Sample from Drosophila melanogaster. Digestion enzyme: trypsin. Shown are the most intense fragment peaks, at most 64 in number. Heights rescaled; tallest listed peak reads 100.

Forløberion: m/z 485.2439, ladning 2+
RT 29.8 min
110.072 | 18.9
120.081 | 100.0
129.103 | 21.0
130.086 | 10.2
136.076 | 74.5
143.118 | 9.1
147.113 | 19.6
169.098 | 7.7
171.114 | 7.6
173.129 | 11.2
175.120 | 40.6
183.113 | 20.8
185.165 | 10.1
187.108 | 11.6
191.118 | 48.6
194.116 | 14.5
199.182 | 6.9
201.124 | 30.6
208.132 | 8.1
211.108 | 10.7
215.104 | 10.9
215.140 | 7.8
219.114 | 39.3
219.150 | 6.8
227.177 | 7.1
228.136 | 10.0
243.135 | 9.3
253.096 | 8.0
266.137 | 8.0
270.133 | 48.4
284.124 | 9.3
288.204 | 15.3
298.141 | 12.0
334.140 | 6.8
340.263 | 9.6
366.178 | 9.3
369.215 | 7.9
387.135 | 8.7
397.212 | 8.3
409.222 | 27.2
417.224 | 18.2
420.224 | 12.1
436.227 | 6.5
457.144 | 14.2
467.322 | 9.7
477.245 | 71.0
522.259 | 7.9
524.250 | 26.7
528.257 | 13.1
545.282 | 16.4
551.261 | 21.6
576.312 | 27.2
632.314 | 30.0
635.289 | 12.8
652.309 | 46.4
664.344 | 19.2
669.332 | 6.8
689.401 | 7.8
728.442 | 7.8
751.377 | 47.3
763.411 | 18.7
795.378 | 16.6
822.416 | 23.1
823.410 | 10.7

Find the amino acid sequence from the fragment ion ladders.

Since the precursor at m/z 485.2439 has charge 2+, its neutral mass is 968.473 Da.

In the y series, reading runs from the C-terminus and begins at water plus a proton (19.018):
y1 175.120: +156.102 = R
y3 409.222: +234.102 = tentatively A + Y, or F + S, or H + P, order unknown
y4 524.250: +115.028 = D
y5 652.309: +128.059 = Q
y6 751.377: +99.068 = V
y7 822.416: +71.039 = A
End of the y ladder to MH+: 147.06 = F

For the b series, read from the N-terminus and start from a proton (1.007):
b2 219.114: +218.107 = tentatively A + F, order unknown
b? 795.378: +576.264 = a gap, not read here
Mass difference, last b ion to MH+ minus H2O: 156.09 = R

Putting the steps together: FAVQD[234.102 Da]R. This is not a full sequence.

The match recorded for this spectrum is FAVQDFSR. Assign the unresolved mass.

234.102 Da is FS, whose residues add up to 234.100.
Total: 968.472 Da calculated, 968.473 Da from the precursor.

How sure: very strong, 99%
Ions assigned: 120.081 [immonium F] | 175.120 [y1] | 191.118 [a2] | 219.114 [b2] | 409.222 [y3] | 524.250 [y4] | 635.289 [y5-NH3] | 652.309 [y5] | 751.377 [y6] | 795.378 [b7] | 822.416 [y7]